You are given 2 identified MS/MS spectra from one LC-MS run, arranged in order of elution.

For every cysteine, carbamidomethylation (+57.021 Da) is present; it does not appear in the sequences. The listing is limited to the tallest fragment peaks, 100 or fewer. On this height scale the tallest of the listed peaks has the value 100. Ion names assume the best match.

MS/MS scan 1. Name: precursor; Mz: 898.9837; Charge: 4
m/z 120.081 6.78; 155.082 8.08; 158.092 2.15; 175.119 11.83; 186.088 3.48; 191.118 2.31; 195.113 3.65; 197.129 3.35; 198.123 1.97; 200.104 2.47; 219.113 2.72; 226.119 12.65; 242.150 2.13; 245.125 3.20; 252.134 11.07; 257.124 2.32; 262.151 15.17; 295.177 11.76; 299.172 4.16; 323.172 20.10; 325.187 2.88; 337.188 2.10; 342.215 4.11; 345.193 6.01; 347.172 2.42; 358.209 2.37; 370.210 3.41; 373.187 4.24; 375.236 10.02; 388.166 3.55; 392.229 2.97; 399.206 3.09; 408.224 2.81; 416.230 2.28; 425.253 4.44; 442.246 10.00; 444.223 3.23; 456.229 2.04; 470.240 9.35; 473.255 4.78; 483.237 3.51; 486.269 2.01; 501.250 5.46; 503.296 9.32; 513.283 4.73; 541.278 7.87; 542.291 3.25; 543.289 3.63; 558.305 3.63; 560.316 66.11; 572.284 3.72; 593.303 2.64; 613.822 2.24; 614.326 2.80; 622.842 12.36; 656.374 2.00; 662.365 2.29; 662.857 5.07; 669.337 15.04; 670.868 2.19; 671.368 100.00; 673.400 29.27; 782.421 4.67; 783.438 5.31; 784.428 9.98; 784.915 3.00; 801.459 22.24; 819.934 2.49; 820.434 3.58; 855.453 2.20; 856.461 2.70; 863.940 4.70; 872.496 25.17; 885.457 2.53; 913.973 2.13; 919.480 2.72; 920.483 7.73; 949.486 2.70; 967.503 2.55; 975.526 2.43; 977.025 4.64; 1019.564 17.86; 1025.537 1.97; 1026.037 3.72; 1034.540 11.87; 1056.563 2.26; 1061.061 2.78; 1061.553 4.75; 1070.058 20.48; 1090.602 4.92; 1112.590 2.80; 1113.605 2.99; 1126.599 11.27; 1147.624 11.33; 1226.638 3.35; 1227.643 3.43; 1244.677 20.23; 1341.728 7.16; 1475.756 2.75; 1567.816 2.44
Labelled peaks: 175.119 y1 +R | 262.151 y2 +S | 375.236 y3 +L | 503.296 y4 +Q | 560.316 y5 +G | 673.400 y6 +L | 801.459 y7 +Q | 872.496 y8 +A | 1019.564 y9 +F | 1090.602 y10 +A | 1147.624 y11 +G | 1244.677 y12 +P | 622.842 y12++ | 1341.728 y13 +P | 671.368 y13++ | 975.526 y27+++ | 242.150 b3 +AGI | 299.172 b4 +G | 370.210 b5 +A | 501.250 b6 +M | 669.337 b8 +PA | 782.421 b9 +L | 919.480 b10 +H | 863.940 b17++ | 920.483 b18++ +L | 977.025 b19++ +I | 1034.540 b20++ +D | 1070.058 b21++ +A | 1126.599 b22++ +L | 158.092 y1-NH3 | 245.125 y2-NH3 | 358.209 y3-NH3 | 486.269 y4-NH3 | 543.289 y5-NH3 | 656.374 y6-NH3 | 784.428 y7-NH3 | 392.229 y7-H2O++ | 1227.643 y12-NH3 | 614.326 y12-NH3++ | 662.365 y13-H2O++ | 662.857 y13-NH3++ | 483.237 b6-H2O | 558.305 b12-H2O++ | 1025.537 b20-H2O++ | 342.215 a5 | 473.255 a6 | 155.082 PG internal | 186.088 GQ internal | 191.118 AF-CO internal | 195.113 PP internal | 200.104 AQ internal | 219.113 AF internal | 226.119 PGA internal | 252.134 PPG internal | 323.172 PPGA internal | 347.172 FAQ internal | 373.187 PGAF internal | 444.223 PGAFA internal | 470.240 PPGAF internal | 541.278 PPGAFA internal | 572.284 PGAFAQ internal | 120.081 F immonium | 1026.037 b20-H2O++ iso1
Top hit: AGIGAMPALHTLNLDHNLIDALPPGAFAQLGQLSR
Match probability: 0.99
Precursor mass error: +2.0 ppm | Species: Homo sapiens

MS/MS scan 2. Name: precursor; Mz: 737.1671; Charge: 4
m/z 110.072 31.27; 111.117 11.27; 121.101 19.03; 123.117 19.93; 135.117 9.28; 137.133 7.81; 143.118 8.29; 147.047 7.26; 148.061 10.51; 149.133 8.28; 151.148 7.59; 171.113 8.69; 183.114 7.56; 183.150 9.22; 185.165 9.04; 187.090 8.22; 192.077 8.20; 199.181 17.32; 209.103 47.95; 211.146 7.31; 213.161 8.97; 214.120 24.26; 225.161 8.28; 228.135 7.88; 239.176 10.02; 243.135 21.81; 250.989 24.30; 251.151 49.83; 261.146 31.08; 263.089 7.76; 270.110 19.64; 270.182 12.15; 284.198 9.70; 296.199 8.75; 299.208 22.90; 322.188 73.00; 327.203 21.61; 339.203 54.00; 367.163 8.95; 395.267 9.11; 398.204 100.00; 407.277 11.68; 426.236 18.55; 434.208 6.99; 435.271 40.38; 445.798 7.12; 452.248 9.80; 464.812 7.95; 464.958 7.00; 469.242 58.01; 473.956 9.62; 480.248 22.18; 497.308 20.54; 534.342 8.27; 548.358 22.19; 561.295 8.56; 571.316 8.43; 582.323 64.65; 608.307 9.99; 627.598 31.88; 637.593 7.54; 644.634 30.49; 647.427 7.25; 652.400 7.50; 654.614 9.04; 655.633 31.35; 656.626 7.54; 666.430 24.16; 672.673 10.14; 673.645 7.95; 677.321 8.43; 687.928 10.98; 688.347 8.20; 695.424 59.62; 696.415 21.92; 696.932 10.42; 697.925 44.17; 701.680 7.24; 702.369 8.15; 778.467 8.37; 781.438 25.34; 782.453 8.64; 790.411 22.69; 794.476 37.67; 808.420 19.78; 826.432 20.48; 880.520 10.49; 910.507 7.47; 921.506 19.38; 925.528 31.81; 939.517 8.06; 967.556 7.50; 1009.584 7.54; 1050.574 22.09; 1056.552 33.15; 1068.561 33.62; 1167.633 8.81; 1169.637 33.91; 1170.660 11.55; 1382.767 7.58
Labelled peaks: 148.061 y1 +E | 261.146 y2 +L | 398.204 y3 +H | 469.242 y4 +A | 582.323 y5 +I | 794.476 y7 +VL | 925.528 y8 +M | 1056.552 y9 +M | 1169.637 y10 +I | 1382.767 y13 +GGV | 826.432 b8 | 939.517 b9 +L | 1068.561 b10 +E | 1167.633 b11 +V | 243.135 y2-H2O | 339.203 y6-H2O++ | 270.110 b3-H2O | 367.163 b4-H2O | 480.248 b5-H2O | 608.307 b6-H2O | 808.420 b8-H2O | 921.506 b9-H2O | 214.120 GGV internal | 228.135 LGG internal | 270.182 VLG internal | 284.198 LGL internal | 322.188 IAH internal | 327.203 LGGV internal | 426.236 SPLQ internal | 435.271 LIAH internal | 652.400 PLQSLL internal | 110.072 H immonium
Top hit: EASPLQSLLEVLGLLGGVIMMVLIAHLE
Match probability: 0.99
Precursor mass error: +0.4 ppm | Species: Homo sapiens

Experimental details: Source organism: Homo sapiens. Fragmentation = HCD.